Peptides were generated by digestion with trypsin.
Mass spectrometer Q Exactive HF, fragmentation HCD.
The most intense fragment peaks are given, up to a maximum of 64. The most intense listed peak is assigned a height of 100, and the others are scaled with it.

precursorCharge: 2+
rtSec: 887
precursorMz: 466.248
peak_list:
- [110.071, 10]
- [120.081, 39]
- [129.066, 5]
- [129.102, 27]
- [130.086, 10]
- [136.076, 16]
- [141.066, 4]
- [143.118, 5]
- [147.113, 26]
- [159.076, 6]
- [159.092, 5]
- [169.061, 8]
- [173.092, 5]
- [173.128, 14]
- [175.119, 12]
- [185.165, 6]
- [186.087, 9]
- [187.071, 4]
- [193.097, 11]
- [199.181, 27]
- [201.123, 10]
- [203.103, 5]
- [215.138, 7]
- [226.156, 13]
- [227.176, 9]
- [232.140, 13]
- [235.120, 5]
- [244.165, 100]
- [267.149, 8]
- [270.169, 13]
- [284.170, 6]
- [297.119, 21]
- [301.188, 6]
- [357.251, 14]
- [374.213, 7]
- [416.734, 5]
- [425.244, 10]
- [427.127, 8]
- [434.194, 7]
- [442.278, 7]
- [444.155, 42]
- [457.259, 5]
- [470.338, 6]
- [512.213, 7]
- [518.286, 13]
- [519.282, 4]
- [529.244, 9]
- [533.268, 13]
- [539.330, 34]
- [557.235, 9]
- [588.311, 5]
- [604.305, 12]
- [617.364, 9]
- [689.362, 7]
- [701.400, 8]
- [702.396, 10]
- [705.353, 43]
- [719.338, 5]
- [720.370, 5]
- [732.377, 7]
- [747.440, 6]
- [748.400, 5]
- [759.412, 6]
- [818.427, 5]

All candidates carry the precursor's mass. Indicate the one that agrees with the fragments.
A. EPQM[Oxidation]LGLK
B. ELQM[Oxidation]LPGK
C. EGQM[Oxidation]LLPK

C, that is, EGQM[Oxidation]LLPK. Series b and y, matched ions: 1 for A, 3 for B and 6 for C.

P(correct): 0.99
Fragment assignments:
y1-H2O	129.102
y1-NH3	130.086
y1	147.113
a2	159.076
b2-H2O	169.061
b2	187.071
y2-H2O	226.156
y2	244.165
b3-H2O	297.119
y3	357.251
internal M[Oxidation]LL	374.213
b4-H2O	444.155
y4	470.338
b5-H2O	557.235
y5	617.364